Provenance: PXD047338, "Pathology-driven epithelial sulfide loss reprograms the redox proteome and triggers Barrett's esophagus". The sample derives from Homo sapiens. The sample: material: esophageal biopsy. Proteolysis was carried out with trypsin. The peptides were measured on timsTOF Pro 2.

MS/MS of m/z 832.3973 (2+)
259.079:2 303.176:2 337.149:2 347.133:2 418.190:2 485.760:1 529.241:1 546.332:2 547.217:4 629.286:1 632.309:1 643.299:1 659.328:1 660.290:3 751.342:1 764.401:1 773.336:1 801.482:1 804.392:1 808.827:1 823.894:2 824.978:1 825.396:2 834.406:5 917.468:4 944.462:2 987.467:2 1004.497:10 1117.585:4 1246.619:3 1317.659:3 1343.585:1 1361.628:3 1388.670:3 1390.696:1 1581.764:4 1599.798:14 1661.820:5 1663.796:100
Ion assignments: 303.18 [y2 +QR] | 804.39 [y6] | 917.47 [y7 +L] | 1004.50 [y8 +S] | 1117.59 [y9 +I] | 1317.66 [y11 +AE] | 659.33 [y11²⁺] | 347.13 [b3 +M[+15.9949]QA] | 547.22 [b5 +AE] | 660.29 [b6 +I] | 1246.62 [b11] | 1361.63 [b12 +D] | 987.47 [y8-NH3] | 259.08 [b2-NH3] | 632.31 [a6] | 823.89 [precursor-NH3²⁺] | 1663.80 [precursor]
Best hit: M[+15.9949]QAAEISLEEKDQR
Conf.: 0.99
Theoretical neutral mass: 1662.7883 Da | Explained intensity: 74% | Bond coverage: 7 of 13 | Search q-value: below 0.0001 | Organism: Homo sapiens | Order not fixed by the main ion series: M1-A3, A4-E5, E9-K11, Q13-R14